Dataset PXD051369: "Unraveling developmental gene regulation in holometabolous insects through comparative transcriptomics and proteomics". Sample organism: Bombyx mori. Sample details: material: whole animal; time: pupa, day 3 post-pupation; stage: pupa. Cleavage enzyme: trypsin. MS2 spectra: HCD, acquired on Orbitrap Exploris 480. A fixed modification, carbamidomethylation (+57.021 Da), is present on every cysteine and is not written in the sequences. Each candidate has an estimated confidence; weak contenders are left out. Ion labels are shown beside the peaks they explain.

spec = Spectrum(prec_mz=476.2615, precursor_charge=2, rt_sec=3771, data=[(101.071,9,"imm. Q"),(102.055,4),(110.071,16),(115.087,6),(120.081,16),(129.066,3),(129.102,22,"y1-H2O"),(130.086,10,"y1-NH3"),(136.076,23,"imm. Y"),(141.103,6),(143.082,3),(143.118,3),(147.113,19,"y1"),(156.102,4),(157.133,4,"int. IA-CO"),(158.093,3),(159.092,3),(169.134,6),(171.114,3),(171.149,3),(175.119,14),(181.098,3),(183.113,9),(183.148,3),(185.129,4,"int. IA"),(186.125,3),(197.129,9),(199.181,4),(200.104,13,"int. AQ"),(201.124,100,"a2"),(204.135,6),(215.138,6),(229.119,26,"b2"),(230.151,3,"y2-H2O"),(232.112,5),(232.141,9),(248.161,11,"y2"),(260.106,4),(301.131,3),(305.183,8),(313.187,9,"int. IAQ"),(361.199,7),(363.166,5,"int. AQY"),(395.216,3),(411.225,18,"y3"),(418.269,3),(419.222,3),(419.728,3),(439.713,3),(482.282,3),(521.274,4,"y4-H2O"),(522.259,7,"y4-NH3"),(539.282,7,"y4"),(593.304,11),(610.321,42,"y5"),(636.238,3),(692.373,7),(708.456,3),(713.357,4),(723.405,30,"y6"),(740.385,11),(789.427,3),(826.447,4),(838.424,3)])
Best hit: DLIAQYTK - 0.99
Modified residues: none
Molecular formula: C43H70N10O14
Theoretical neutral mass: 950.5073 Da
Precursor error: +1.2 ppm
Matched intensity: 61%
Bonds covered: 6 of 7
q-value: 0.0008
Residues the ladder does not order: D1-L2